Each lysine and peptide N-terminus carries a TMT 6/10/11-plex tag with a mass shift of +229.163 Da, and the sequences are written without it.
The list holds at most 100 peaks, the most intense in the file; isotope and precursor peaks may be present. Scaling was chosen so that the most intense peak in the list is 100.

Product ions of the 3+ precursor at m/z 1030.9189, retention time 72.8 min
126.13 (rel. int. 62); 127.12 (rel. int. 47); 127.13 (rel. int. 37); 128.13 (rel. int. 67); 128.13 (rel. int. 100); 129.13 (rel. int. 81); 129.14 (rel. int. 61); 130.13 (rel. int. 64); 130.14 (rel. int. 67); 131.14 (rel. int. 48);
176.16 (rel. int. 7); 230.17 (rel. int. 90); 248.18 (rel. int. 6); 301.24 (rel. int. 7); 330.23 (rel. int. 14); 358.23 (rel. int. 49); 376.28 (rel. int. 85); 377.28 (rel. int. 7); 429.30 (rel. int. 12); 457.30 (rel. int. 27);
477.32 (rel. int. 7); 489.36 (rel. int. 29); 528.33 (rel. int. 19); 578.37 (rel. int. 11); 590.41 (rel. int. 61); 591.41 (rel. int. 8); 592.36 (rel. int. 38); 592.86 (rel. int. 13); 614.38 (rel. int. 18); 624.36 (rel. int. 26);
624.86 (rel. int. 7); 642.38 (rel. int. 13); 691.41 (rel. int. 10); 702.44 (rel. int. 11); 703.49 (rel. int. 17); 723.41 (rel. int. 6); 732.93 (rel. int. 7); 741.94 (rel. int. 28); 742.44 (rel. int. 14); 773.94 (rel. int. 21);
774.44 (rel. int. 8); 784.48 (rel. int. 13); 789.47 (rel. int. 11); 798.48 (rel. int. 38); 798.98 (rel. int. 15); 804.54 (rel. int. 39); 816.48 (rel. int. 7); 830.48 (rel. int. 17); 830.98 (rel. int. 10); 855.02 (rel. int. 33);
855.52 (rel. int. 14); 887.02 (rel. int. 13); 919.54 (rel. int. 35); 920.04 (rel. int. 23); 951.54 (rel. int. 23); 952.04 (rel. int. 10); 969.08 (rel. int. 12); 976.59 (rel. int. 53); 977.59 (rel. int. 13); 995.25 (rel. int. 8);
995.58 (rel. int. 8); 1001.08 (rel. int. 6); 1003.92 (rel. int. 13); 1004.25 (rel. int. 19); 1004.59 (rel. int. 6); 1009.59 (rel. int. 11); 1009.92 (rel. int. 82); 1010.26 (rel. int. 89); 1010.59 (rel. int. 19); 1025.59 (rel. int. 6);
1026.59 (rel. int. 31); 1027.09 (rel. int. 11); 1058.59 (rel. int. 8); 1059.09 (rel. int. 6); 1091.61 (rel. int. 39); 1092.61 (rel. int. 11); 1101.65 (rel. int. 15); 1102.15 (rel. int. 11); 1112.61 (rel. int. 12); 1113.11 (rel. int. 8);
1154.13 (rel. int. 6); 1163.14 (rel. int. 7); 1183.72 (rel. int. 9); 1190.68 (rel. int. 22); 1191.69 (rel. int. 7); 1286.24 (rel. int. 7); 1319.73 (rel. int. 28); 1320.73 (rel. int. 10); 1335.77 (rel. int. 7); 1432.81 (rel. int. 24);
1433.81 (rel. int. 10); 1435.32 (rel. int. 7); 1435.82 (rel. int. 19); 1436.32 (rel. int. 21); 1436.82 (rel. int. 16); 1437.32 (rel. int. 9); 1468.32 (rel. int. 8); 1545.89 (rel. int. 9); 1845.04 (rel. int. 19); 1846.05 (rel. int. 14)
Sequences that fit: {"QVANM[Oxidation]TKPTTIIEVNGDTITIK": "confident, 99%"}
Modified residues: oxidation on M5; Molecular formula: C127[13C]12H239N30[15N]3O42S; Theoretical neutral mass: 3089.7615 Da; Precursor mass error: -8.6 ppm; Protein match: Fatty acid binding protein 3 (FABP3, F6Q6W4); Taxon: Equus caballus; Order taken from the database: M5-K7, P8-T9, G16-D17
Ions assigned: 126.13 -> reporter; 127.12 -> reporter; 127.13 -> reporter; 128.13 -> reporter; 128.13 -> reporter; 129.13 -> reporter; 129.14 -> reporter; 130.13 -> reporter; 130.14 -> reporter; 131.14 -> reporter; 230.17 -> intact tag; 330.23 -> a1; 358.23 -> b1; 376.28 -> y1; 377.28 -> y1 M+1; 429.30 -> a2; 457.30 -> b2; 489.36 -> y2; 528.33 -> b3; 590.41 -> y3; 591.41 -> y3 M+1; 614.38 -> a4; 624.36 -> b7++; 624.86 -> b7++ M+1; 642.38 -> b4; 703.49 -> y4; 723.41 -> b9++; 773.94 -> b10++; 774.44 -> b10++ M+1; 804.54 -> y5; 830.48 -> b11++; 830.98 -> b11++ M+1; 887.02 -> b12++; 951.54 -> b13++; 952.04 -> b13++ M+1; 976.59 -> y7; 977.59 -> y7 M+1; 1001.08 -> b14++; 1009.59 -> precursor-CH4SO+++; 1183.72 -> b7-CH4SO; 1545.89 -> precursor++

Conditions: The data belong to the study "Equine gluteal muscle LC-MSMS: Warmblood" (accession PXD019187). The material is from Equus caballus. Sample conditions: strain: Warmblood; material: gluteus medius muscle; mixed groups: myofibrillar myopathy and control horses in one TMT10 set; extract: RIPA buffer protein extract, tryptic peptides. Cleavage enzyme: trypsin. Mass spectrometer used: Q Exactive HF.